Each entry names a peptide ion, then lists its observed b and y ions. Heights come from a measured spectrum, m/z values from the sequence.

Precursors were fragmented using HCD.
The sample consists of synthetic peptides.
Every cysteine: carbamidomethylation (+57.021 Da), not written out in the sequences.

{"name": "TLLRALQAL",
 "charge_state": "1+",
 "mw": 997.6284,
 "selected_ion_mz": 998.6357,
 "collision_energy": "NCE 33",
 "mass_to_charge": [132.102,215.139,328.223,331.198,484.324,555.361,668.445,671.420,784.504,796.504,867.541,897.588],
 "h": [6,62,20,18,100,20,26,20,18,43,46,14],
 "label": ["y1","b2","b3","y3","b4","b5","b6","y6","y7","b7","b8","y8"]}

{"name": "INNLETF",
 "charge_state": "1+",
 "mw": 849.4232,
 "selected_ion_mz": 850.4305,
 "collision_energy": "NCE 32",
 "mass_to_charge": [166.086,228.134,267.134,342.177,396.177,455.261,584.304,623.304],
 "h": [6,75,7,100,3,13,3,1],
 "label": ["y1","b2","y2","b3","y3","b4","b5","y5"]}

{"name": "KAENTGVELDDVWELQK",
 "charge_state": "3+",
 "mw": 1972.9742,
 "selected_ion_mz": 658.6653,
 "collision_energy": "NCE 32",
 "mass_to_charge": [147.113,272.640,275.171,301.151,329.182,350.685,388.255,415.206,443.225,517.298,544.273,601.294,700.362,703.377,729.349,802.446,829.405,917.473,942.489,1032.500,1057.516,1145.584,1172.543,1271.611,1274.626],
 "h": [19,2,17,3,2,3,34,6,3,34,6,37,54,100,3,23,76,31,8,45,7,12,31,12,6],
 "label": ["y1","b5^2","y2","b6^2","b3","b7^2","y3","b8^2","b4","y4","b5","b6","b7","y5","b13^2","y6","b8","y7","b9","y8","b10","y9","b11","b12","y10"]}

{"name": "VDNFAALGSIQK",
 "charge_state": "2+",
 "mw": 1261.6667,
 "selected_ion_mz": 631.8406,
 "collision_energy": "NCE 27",
 "mass_to_charge": [147.113,215.103,275.171,329.146,388.255,467.771,475.287,476.214,524.793,532.309,547.251,618.288,645.393,716.430,731.372,787.467,934.536,1048.579,1163.605],
 "h": [9,23,11,43,7,1,12,14,2,67,9,6,48,83,4,100,23,17,12],
 "label": ["y1","b2","y2","b3","y3","y9^2","y4","b4","y10^2","y5","b5","b6","y6","y7","b7","y8","y9","y10","y11"]}

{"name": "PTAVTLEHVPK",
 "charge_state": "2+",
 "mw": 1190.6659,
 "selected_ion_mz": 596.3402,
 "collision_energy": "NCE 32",
 "mass_to_charge": [147.113,199.108,244.166,270.145,343.234,369.213,412.237,425.227,461.771,470.261,474.761,480.293,497.290,523.287,547.814,583.345,609.336,712.388,722.420,823.467,849.446,922.536,948.515,993.573,1094.620],
 "h": [25,33,100,36,9,15,2,20,5,5,6,9,7,1,11,4,9,11,16,39,31,18,23,28,19],
 "label": ["y1","b2","y2","b3","y3","b4","y7^2","b8^2","y8^2","b5","b9^2","y4","y9^2","b10^2","y10^2","b6","y5","b7","y6","y7","b8","y8","b9","y9","y10"]}

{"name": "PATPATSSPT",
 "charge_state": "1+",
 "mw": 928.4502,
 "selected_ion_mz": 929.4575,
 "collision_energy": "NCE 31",
 "mass_to_charge": [169.097,217.118,270.145,367.198,438.235,539.282,626.314,660.320,713.346,761.368,810.399],
 "h": [16,27,75,7,22,21,17,100,35,20,7],
 "label": ["b2","y2","b3","b4","b5","b6","b7","y7","b8","y8","b9"]}

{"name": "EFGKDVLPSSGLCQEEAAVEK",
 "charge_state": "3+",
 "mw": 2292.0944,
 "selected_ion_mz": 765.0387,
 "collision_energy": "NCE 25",
 "mass_to_charge": [147.113,276.155,375.224,446.261,517.298,532.240,559.280,646.341,676.330,752.851,775.383,789.414,809.393,903.442,1009.480,1063.472,1117.552,1233.578],
 "h": [9,36,15,15,12,24,6,24,9,100,18,48,9,21,6,42,15,6],
 "label": ["y1","y2","y3","y4","y5","y9^2","b11^2","y6","b6","y14^2","y7","b7","y15^2","y8","b19^2","y9","b11","y11"]}

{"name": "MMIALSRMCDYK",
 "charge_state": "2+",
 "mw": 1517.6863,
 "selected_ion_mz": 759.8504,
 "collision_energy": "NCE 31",
 "mass_to_charge": [147.113,263.088,310.176,376.172,425.203,447.209,480.207,536.749,560.294,572.268,585.234,628.810,694.330,716.274,803.427,872.375,934.467,959.407,1072.491,1094.498,1143.529,1209.525,1256.613,1372.588,1387.653],
 "h": [28,86,92,27,6,14,2,4,3,13,6,32,18,4,5,5,5,32,34,6,64,100,38,15,7],
 "label": ["y1","b2","y2","b3","y3","b4","y7^2","y8^2","b5","y9^2","y4","y10^2","y11^2","y5","b7","y6","b8","y7","y8","b9","y9","b10","y10","b11","y11"]}

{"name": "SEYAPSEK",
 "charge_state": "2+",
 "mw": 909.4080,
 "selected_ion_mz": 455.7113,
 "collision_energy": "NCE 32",
 "mass_to_charge": [147.113,217.082,276.155,363.187,380.145,460.240,531.277,694.341,823.383],
 "h": [11,42,10,11,6,100,35,57,5],
 "label": ["y1","b2","y2","y3","b3","y4","y5","y6","y7"]}

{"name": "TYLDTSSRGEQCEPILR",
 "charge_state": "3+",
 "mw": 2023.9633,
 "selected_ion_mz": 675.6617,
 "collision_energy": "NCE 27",
 "mass_to_charge": [175.119,265.118,378.202,493.229,498.340,672.838,716.354,766.878,787.413,824.391,880.933,915.472,962.465],
 "h": [1,28,4,2,5,4,9,20,2,56,100,2,4],
 "label": ["y1","b2","b3","b4","y4","y11^2","y12^2","y13^2","y6","y14^2","y15^2","y7","y16^2"]}

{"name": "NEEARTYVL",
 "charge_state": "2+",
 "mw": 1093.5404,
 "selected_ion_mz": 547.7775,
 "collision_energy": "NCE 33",
 "mass_to_charge": [132.102,231.170,244.093,351.164,373.135,432.696,600.274,651.382,701.321,722.420,851.462,864.385,963.453,980.505],
 "h": [41,19,29,7,8,2,8,10,31,45,100,74,28,11],
 "label": ["y1","y2","b2","b6^2","b3","b7^2","b5","y5","b6","y6","y7","b7","b8","y8"]}

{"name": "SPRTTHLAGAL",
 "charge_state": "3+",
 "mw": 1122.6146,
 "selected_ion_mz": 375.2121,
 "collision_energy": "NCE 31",
 "mass_to_charge": [132.102,203.139,340.677,397.219,432.738,461.249,470.272,496.767,543.289,680.347,793.432,921.490],
 "h": [43,4,100,42,30,70,2,7,17,89,2,2],
 "label": ["y1","y2","b6^2","b7^2","b8^2","b9^2","y9^2","b10^2","b5","b6","b7","b9"]}

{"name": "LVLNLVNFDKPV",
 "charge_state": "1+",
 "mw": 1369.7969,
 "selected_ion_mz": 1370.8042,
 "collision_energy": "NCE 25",
 "mass_to_charge": [440.287,553.371,605.329,652.439,719.372,766.482,818.441,913.551,931.525,1028.578,1156.672,1158.652],
 "h": [31,47,15,50,63,35,14,70,16,85,100,15],
 "label": ["b4","b5","y5","b6","y6","b7","y7","b8","y8","b9","b10","y10"]}

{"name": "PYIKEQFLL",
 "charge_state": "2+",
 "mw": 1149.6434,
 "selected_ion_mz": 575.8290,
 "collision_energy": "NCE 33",
 "mass_to_charge": [132.102,245.186,261.123,316.176,374.207,453.740,502.302,631.345,759.404,777.451,890.535,906.472,1019.556,1053.598],
 "h": [43,52,100,7,29,27,9,15,47,28,46,72,15,21],
 "label": ["y1","y2","b2","b5^2","b3","b7^2","b4","b5","b6","y6","y7","b7","b8","y8"]}